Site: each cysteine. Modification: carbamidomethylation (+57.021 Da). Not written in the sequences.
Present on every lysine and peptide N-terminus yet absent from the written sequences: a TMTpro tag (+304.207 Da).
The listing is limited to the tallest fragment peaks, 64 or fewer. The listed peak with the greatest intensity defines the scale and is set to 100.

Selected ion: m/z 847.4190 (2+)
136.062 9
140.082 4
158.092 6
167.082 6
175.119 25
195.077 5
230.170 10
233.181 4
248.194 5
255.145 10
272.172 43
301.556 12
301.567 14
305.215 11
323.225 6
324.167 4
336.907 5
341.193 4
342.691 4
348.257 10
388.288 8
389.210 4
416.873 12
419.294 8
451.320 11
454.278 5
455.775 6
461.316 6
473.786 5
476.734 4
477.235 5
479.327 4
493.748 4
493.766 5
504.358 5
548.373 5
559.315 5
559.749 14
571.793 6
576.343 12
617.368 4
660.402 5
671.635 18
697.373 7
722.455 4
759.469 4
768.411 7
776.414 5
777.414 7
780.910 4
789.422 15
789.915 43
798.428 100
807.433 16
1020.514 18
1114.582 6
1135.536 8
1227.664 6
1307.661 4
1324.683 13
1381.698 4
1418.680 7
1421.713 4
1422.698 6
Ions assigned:
798.428  prec-H3PO4(2+)
272.172  y2
175.119  y1
1020.514  y9-H3PO4
559.749  y9(2+)
1324.683  b9-H3PO4
576.343  b2
305.215  tag ion
255.145  y2-NH3
1135.536  y10-H3PO4
158.092  y1-NH3
461.316  b1
571.793  b7(2+)
454.278  y4-H3PO4
559.315  b2-NH3
341.193  y3-H3PO4
Best hit: RDSTYSQLS(+79.97)PR
Confidence in the match: 99%
Modifications: phosphorylation on S9 | Explained intensity: 45% | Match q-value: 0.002 | Source protein: Protein phosphatase 1 regulatory subunit 29 (Elfn2, Q68FM6) | Position in protein: 742-752 | Taxon: Mus musculus

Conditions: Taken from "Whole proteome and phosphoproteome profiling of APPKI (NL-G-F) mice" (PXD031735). The analysed material came from Mus musculus. The sample: material: brain. Proteins were proteolysed with trypsin. Instrument and fragmentation method: Q Exactive HF, HCD.